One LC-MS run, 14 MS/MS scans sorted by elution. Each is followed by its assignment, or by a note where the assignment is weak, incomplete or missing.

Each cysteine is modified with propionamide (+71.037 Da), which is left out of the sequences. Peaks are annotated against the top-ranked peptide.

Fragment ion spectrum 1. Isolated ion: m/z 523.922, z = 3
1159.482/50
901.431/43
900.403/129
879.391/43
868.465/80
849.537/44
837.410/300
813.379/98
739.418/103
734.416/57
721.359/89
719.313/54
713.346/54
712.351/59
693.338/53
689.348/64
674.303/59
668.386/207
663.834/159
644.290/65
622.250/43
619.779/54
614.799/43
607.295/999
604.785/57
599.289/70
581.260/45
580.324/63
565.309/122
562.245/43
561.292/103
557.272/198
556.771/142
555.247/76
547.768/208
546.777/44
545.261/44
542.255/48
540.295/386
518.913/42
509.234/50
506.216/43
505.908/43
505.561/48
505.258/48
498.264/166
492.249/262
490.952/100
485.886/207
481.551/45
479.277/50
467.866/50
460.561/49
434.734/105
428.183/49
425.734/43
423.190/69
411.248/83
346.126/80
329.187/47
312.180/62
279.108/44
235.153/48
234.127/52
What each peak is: 312.180 -> y2, 329.187 -> a3, 346.126 -> int TED, 411.248 -> y3, 425.734 -> y7-H2O^2+, 434.734 -> y7^2+, 492.249 -> y8^2+, 540.295 -> y4, 547.768 -> y9-H2O^2+, 556.771 -> y9^2+, 607.295 -> y10^2+, 663.834 -> y11^2+, 668.386 -> y5, 712.351 -> y12-NH3^2+, 739.418 -> y6, 868.465 -> y7
Proposed peptides:
1. ENITEDEAKEVHR | secure
Mods: none; Species: Homo sapiens; Neutral mass: 1568.744 Da; Residues whose order the peaks leave open: E1-N2, H12-R13

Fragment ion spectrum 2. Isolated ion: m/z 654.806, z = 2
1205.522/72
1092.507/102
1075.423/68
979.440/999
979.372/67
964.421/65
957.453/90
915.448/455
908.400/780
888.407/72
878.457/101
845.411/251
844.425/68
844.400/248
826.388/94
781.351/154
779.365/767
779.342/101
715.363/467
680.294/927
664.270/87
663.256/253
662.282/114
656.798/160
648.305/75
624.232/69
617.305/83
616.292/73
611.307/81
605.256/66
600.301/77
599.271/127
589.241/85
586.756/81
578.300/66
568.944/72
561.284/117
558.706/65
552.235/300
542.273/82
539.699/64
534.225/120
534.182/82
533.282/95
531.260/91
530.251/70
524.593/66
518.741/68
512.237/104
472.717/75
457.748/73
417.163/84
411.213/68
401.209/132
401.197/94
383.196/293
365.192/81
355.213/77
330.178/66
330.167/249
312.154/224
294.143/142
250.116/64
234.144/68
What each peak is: 312.154 -> b3-H2O, 330.167 -> b3, 383.196 -> b4-H2O, 401.197 -> b4, 512.237 -> b5-H2O, 530.251 -> b5, 534.225 -> y4-H2O, 552.235 -> y4, 611.307 -> b6-H2O, 616.292 -> y5-CH4SO, 662.282 -> y5-H2O, 663.256 -> y5-NH3, 680.294 -> y5, 715.363 -> y6-CH4SO, 779.365 -> y6, 908.400 -> y7, 915.448 -> y8-CH4SO, 979.440 -> y8, 1092.507 -> y9
Proposed peptides:
1. ESIAEVQEM(ox)EK | secure
Mods: oxidation on M9; Neutral mass: 1307.597 Da; Residues whose order the peaks leave open: E1-S2, E8-K11

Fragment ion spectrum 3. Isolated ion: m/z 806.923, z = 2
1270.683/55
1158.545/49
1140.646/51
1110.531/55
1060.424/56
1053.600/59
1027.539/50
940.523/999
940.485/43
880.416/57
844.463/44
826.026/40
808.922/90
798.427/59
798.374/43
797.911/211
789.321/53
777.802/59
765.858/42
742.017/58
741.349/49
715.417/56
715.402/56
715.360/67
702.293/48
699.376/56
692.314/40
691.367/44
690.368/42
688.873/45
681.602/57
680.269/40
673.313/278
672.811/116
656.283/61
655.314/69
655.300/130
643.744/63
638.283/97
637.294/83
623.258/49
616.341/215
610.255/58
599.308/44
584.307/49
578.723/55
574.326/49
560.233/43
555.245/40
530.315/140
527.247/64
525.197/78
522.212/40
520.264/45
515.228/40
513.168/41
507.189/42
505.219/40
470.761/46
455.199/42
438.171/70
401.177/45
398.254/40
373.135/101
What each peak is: 470.761 -> y10^2+, 560.233 -> b5, 599.308 -> y6-NH3, 616.341 -> y6, 655.300 -> b6-H2O, 656.283 -> b6-NH3, 673.313 -> b6, 690.368 -> y14-H2O^2+, 699.376 -> y14^2+, 715.417 -> y7, 797.911 -> p-H2O^2+, 880.416 -> b9-H2O, 940.523 -> y10, 1053.600 -> y11, 1140.646 -> y12
Proposed peptides:
1. QSQESLPGAVSPLSGR | probable
Mods: none; Species: Homo sapiens; Neutral mass: 1611.831 Da; Residues whose order the peaks leave open: Q1-S2, Q3-E4, P7-A9, S11-R16

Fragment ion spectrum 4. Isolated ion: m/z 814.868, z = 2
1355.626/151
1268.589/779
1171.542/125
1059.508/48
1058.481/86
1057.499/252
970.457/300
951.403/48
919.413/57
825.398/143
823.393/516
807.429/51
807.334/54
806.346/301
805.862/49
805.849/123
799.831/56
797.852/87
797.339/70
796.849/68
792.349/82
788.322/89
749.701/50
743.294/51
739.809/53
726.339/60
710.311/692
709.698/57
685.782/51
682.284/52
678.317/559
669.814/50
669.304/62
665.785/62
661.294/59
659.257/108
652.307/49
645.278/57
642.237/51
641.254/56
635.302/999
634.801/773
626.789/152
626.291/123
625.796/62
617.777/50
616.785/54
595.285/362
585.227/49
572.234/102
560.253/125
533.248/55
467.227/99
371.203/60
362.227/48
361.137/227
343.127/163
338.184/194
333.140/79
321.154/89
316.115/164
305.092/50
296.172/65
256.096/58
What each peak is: 256.096 -> b3-H2O, 321.154 -> y2-NH3, 333.140 -> a4, 338.184 -> y2, 343.127 -> b4-H2O, 361.137 -> b4, 467.227 -> y3, 572.234 -> b6, 595.285 -> y4, 625.796 -> y10-H2O^2+, 626.291 -> y10-NH3^2+, 626.789 -> y10-NH3^2+ iso1, 634.801 -> y10^2+, 635.302 -> y10^2+ iso1, 641.254 -> b7-H2O, 642.237 -> b7-NH3, 659.257 -> b7, 669.304 -> y11-H2O^2+, 678.317 -> y11^2+, 710.311 -> y5, 788.322 -> b8-H2O, 805.862 -> p-H2O^2+, 823.393 -> y6, 919.413 -> b9, 970.457 -> y7, 1057.499 -> y8, 1171.542 -> y9, 1268.589 -> y10, 1355.626 -> y11
Proposed peptides:
1. GSESPNSFLDQEYR | secure
Mods: none; Species: Homo sapiens; Neutral mass: 1627.721 Da; Residues whose order the peaks leave open: G1-E3, Y13-R14

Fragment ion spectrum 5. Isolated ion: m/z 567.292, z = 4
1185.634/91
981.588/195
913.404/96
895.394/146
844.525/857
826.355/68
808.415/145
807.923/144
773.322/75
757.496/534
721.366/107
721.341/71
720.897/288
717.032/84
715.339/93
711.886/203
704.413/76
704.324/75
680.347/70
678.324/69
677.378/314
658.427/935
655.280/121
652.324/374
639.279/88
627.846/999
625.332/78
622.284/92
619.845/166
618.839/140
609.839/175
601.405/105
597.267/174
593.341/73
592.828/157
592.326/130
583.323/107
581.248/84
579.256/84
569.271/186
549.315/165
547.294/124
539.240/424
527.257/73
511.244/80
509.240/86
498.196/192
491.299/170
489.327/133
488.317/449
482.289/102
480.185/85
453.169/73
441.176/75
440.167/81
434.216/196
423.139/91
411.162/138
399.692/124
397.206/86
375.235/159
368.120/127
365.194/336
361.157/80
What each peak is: 361.157 -> int CSV, 365.194 -> b3, 375.235 -> y3, 411.162 -> int ASDH, 482.289 -> y9-H2O^2+, 488.317 -> y4, 491.299 -> y9^2+, 511.244 -> a4, 539.240 -> b4, 583.323 -> y11-H2O^2+, 592.326 -> y11^2+, 592.828 -> y11^2+ iso1, 601.405 -> y5, 618.839 -> y12-H2O^2+, 627.846 -> y12^2+, 652.324 -> b5, 658.427 -> y6, 677.378 -> y13^2+, 680.347 -> y18^3+, 711.886 -> y14-H2O^2+, 720.897 -> y14^2+, 757.496 -> y7, 807.923 -> y15^2+, 844.525 -> y8, 895.394 -> b7-H2O, 913.404 -> b7, 981.588 -> y9
Proposed peptides:
1. VQHCICSVASDHSVGLLSLR | secure
Mods: only the fixed ones; Species: Homo sapiens; Neutral mass: 2265.139 Da; Residues whose order the peaks leave open: V1-Q2, S10-D11, S18-R20

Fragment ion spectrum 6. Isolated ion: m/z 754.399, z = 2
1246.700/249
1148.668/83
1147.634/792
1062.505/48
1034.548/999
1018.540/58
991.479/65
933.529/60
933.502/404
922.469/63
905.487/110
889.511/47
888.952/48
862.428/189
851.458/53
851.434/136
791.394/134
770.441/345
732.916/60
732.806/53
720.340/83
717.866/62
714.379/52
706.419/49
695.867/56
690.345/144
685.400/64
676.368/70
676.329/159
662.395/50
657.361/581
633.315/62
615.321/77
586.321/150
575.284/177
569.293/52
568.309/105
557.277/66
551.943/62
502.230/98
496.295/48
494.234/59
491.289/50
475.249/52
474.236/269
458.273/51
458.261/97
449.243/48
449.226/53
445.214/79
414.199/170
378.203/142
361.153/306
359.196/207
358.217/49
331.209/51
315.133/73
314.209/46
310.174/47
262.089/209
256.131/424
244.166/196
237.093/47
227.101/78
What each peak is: 244.166 -> y2, 262.089 -> b2, 314.209 -> int VIT, 359.196 -> y3, 361.153 -> b3, 378.203 -> int ITY, 414.199 -> int AQVD, 449.243 -> int TYLA, 458.261 -> y4, 474.236 -> b4, 491.289 -> int ITYL, 557.277 -> b5-H2O, 568.309 -> y5-H2O, 569.293 -> y5-NH3, 575.284 -> b5, 586.321 -> y5, 657.361 -> y6, 720.340 -> b6-H2O, 770.441 -> y7, 851.434 -> b7, 922.469 -> b8, 933.502 -> y8, 1034.548 -> y9, 1147.634 -> y10, 1246.700 -> y11
Proposed peptides:
1. SCVITYLAQVDPK | secure
Mods: only the fixed ones; Species: Homo sapiens; Neutral mass: 1506.783 Da; Residues whose order the peaks leave open: S1-C2, P12-K13

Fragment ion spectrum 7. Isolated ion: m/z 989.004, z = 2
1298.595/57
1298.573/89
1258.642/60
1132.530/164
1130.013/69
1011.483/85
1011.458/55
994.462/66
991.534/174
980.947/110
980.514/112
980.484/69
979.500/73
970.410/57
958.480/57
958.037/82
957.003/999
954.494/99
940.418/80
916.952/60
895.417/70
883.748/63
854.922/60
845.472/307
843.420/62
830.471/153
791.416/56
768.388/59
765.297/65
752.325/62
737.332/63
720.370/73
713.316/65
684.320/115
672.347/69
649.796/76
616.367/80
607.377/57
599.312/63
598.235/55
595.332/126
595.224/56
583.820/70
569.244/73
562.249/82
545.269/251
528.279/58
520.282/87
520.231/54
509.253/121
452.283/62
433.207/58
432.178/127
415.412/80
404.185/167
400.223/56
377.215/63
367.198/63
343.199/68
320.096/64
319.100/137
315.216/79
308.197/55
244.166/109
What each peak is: 308.197 -> int PPL, 319.100 -> b2, 404.185 -> a3, 432.178 -> b3, 520.282 -> y4-H2O, 545.269 -> b4, 595.332 -> y10^2+, 720.370 -> b12^2+, 845.472 -> y7, 957.003 -> p-CH4SO^2+, 980.484 -> p-NH3^2+, 1132.530 -> b9
Proposed peptides:
1. (ac)-M(ox)ELIQDTSRPPLEYVK | probable
Mods: acetylation on the N-terminus and oxidation on M1; Neutral mass: 1975.993 Da; Residues whose order the peaks leave open: M1-E2, Q5-D6, T7-R9, P10-L12, E13-K16

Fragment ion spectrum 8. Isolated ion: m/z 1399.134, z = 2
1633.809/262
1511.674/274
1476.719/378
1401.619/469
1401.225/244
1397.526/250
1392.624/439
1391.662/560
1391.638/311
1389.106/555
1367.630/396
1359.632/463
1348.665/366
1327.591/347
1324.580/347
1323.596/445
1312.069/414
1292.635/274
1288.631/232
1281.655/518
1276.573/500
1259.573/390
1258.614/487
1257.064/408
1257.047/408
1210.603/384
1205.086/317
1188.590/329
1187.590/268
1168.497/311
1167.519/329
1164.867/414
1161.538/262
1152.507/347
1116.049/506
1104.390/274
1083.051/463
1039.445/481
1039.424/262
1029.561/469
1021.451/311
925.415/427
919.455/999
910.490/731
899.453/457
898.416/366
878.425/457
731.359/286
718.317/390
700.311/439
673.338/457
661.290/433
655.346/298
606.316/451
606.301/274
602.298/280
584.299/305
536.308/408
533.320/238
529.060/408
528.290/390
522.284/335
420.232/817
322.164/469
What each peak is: 420.232 -> y3, 606.301 -> y4, 655.346 -> b5, 718.317 -> y12-NH3^2+, 898.416 -> b7-H2O, 1039.424 -> y8, 1187.590 -> b10, 1188.590 -> b10 iso1, 1259.573 -> y11-CH4SO, 1288.631 -> b11, 1323.596 -> y11
Proposed peptides:
1. VWQIQSCSALTGEGVQDGM(ox)NWVCK | probable
Mods: oxidation on M19; Species: Homo sapiens; Neutral mass: 2796.253 Da; Residues whose order the peaks leave open: V1-Q5, S6-L10, G12-E13, G14-Q16, D17-N20, V22-K24

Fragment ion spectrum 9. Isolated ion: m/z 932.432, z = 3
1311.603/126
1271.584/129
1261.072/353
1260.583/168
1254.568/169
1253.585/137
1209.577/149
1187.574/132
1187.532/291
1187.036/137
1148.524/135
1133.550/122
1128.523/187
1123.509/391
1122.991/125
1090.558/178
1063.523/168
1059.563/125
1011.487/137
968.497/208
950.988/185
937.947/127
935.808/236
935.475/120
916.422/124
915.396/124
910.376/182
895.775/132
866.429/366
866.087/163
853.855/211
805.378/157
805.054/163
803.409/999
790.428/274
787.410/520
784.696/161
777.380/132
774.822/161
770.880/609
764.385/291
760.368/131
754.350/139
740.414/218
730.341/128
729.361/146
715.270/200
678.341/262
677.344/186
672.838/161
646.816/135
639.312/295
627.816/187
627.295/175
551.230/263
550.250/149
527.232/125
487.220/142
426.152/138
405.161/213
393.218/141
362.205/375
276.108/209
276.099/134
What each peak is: 276.099 -> b2, 362.205 -> y4, 405.161 -> b3-H2O, 551.230 -> b4, 677.344 -> y7, 790.428 -> y8, 910.376 -> b15^2+, 1090.558 -> y10, 1122.991 -> y20^2+, 1187.036 -> y21^2+, 1187.532 -> y21^2+ iso1, 1260.583 -> y22^2+
Proposed peptides:
1. CTFQGDCVHSENLENWLDISSGAK | probable
Mods: only the fixed ones; Species: Homo sapiens; Neutral mass: 2794.274 Da; Residues whose order the peaks leave open: C1-T2, G5-E14, D18-S20, S21-K24

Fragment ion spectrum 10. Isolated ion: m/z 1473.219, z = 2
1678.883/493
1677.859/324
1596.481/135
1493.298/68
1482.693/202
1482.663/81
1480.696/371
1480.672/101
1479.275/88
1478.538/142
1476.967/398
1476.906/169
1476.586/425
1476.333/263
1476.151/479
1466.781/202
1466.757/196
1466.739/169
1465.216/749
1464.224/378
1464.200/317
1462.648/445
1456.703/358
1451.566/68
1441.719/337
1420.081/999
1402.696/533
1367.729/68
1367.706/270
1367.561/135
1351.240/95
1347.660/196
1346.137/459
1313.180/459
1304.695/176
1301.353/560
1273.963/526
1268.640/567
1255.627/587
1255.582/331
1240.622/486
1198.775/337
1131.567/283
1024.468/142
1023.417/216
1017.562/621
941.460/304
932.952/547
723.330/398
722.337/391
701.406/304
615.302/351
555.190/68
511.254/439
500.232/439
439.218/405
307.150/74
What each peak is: 439.218 -> y3, 722.337 -> y6-H2O, 723.330 -> y6-NH3, 1131.567 -> b12, 1268.640 -> b13, 1367.706 -> b14, 1462.648 -> y13-NH3, 1464.224 -> p-H2O^2+, 1466.757 -> b15
Proposed peptides:
1. AALAGGTTM(ox)IIDHVVPEPESSLTEAYEK | uncertain
Neutral mass: 2944.423 Da

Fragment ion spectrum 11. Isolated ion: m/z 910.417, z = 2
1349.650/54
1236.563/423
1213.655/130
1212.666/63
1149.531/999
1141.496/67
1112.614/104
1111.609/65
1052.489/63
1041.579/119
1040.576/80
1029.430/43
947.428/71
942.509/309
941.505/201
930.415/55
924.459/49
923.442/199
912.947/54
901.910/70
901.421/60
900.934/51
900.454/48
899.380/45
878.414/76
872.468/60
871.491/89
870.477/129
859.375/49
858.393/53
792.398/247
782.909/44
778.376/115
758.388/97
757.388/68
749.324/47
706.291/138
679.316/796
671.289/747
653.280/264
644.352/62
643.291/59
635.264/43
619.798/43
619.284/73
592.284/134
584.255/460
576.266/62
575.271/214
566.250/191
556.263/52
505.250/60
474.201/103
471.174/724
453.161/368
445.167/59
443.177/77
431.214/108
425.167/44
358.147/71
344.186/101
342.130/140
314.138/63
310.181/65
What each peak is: 314.138 -> a3, 342.130 -> b3, 431.214 -> int TELS, 443.177 -> a4, 453.161 -> b4-H2O, 471.174 -> b4, 505.250 -> y4, 556.263 -> a5, 566.250 -> b5-H2O, 575.271 -> y10^2+, 584.255 -> b5, 592.284 -> y5, 643.291 -> a6, 653.280 -> b6-H2O, 671.289 -> b6, 679.316 -> y6, 792.398 -> y7, 901.910 -> p-NH3^2+, 923.442 -> y8, 1052.489 -> y9, 1141.496 -> b10, 1149.531 -> y10, 1236.563 -> y11, 1349.650 -> y12
Proposed peptides:
1. (pyro)-QETELSPEMISSGSWR | secure
Mods: cyclisation to pyroglutamate on the N-terminus; Species: Homo sapiens; Neutral mass: 1818.819 Da; Residues whose order the peaks leave open: Q1-T3, G13-R16
Probably co-isolated: LMNDMTAVALNYGIYK (2+), giving 474.201 -> b4, 706.291 -> b6, 757.388 -> y6, 870.477 -> y7, 941.505 -> y8, 947.428 -> b9, 1040.576 -> y9, 1111.609 -> y10, 1212.666 -> y11

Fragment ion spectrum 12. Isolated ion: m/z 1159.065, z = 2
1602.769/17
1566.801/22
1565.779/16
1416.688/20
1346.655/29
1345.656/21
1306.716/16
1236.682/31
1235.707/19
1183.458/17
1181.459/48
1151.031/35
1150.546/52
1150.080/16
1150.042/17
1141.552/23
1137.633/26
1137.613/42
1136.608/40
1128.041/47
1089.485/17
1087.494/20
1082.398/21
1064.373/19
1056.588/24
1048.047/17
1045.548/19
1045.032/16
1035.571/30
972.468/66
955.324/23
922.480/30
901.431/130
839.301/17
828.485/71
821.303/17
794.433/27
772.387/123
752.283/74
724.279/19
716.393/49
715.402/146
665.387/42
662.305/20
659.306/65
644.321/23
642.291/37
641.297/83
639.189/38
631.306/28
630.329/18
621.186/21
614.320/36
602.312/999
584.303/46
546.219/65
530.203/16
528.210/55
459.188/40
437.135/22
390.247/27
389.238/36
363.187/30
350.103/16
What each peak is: 350.103 -> b3, 389.238 -> y3, 437.135 -> b4, 621.186 -> b6-H2O, 639.189 -> b6, 665.387 -> y5, 724.279 -> a7, 752.283 -> b7, 794.433 -> y6, 821.303 -> b8-H2O, 839.301 -> b8, 922.480 -> y7, 1035.571 -> y8, 1064.373 -> b11-H2O, 1082.398 -> b11, 1136.608 -> y9, 1137.613 -> y9 iso1, 1150.042 -> p-H2O^2+, 1150.546 -> p-NH3^2+, 1181.459 -> b12, 1235.707 -> y10, 1306.716 -> y11, 1565.779 -> y14
Proposed peptides:
1. SM(ox)DSSDLSDGAVTLQEYLELK | probable
Mods: oxidation on M2; Species: Homo sapiens; Neutral mass: 2316.115 Da; Residues whose order the peaks leave open: S1-D3, S5-D6, D9-G10, Y17-L18, E19-K21

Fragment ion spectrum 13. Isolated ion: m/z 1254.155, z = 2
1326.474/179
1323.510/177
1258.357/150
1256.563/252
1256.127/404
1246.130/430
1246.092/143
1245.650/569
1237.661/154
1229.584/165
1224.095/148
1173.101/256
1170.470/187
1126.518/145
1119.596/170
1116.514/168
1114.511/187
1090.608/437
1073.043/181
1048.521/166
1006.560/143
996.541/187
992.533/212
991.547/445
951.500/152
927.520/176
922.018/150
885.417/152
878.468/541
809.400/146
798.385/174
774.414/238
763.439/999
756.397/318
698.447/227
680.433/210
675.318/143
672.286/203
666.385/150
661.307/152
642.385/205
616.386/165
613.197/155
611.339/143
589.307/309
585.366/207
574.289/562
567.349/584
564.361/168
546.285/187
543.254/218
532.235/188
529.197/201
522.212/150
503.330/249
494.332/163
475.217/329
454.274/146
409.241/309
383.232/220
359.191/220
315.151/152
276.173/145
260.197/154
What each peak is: 260.197 -> y2, 454.274 -> b5-H2O, 567.349 -> b6-H2O, 585.366 -> b6, 666.385 -> y6, 680.433 -> b7-H2O, 698.447 -> b7, 763.439 -> y7, 878.468 -> y8, 927.520 -> b9, 991.547 -> y9, 1090.608 -> y10, 1245.650 -> p-NH3^2+
Proposed peptides:
1. AVTLSILNDNDNFVLDPYSGVIK | probable
Mods: none; Species: Homo sapiens; Neutral mass: 2506.295 Da; Residues whose order the peaks leave open: A1-I6, N8-D9, N10-F13, Y18-V21, I22-K23

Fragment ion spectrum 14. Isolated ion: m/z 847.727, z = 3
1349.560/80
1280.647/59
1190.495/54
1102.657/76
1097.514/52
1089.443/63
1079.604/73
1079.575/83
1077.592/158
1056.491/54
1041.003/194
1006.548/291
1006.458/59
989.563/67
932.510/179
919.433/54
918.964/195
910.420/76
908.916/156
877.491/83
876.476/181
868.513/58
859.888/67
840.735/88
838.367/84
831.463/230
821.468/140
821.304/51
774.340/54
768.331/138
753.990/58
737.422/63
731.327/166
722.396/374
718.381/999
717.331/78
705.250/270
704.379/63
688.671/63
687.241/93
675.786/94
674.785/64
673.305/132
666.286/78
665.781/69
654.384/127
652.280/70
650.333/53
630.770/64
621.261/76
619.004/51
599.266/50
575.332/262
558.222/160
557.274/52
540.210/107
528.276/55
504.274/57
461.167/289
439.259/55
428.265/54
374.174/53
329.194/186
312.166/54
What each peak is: 461.167 -> b4, 540.210 -> b5-H2O, 557.274 -> int PSPFQ, 558.222 -> b5, 654.384 -> y6-CH4SO, 673.305 -> int PM(ox)PSPF, 687.241 -> b6-H2O, 705.250 -> b6, 718.381 -> y6, 831.463 -> y7, 868.513 -> y8-CH4SO, 918.964 -> y17^2+, 932.510 -> y8, 1041.003 -> y19^2+, 1079.575 -> y9, 1280.647 -> y12
Proposed peptides:
1. (pyro)-QFDSPM(ox)PSPFQGGSFTLPLDVM(ox)K | probable
Mods: cyclisation to pyroglutamate on the N-terminus, oxidation on M6 and oxidation on M22; Species: Homo sapiens; Neutral mass: 2540.159 Da; Residues whose order the peaks leave open: Q1-S4, P7-Q11, G12-S14, P18-K23
Probably co-isolated: DRYDAFCFTSALAGQVFFVPGR (3+), giving 329.194 -> y3, 575.332 -> y5, 621.261 -> b5, 722.396 -> y6, 768.331 -> b6, 821.468 -> y7, 1006.548 -> y9, 1089.443 -> b8, 1190.495 -> b9

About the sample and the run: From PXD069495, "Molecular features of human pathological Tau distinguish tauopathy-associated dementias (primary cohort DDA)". Material from Homo sapiens was analysed. The peptides result from digestion with trypsin. Instrument = timsTOF Pro.